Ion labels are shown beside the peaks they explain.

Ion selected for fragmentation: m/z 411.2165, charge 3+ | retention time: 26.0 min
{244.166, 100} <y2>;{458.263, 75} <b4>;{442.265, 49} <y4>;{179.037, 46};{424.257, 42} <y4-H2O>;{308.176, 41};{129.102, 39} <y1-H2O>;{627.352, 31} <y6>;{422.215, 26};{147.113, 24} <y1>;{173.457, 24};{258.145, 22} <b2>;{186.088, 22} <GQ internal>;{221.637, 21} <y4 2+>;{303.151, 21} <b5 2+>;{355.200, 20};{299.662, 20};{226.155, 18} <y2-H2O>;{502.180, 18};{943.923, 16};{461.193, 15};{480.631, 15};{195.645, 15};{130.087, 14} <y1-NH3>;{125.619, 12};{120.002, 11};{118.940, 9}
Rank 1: KETVM[Oxidation]GQPTPK
Reliability: near certain
Also possible: none close
PTMs: oxidation on M5 | Molecular formula: C52H90N14O18S | Error: -0.1 ppm | Explained intensity: 62% | Bonds covered: 6 of 10 | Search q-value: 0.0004 | Observed mass: 1230.628 Da

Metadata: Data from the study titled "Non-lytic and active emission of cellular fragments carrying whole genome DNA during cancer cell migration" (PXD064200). Sample species: Mus musculus. The proteins were cleaved with trypsin. Run on Orbitrap Fusion.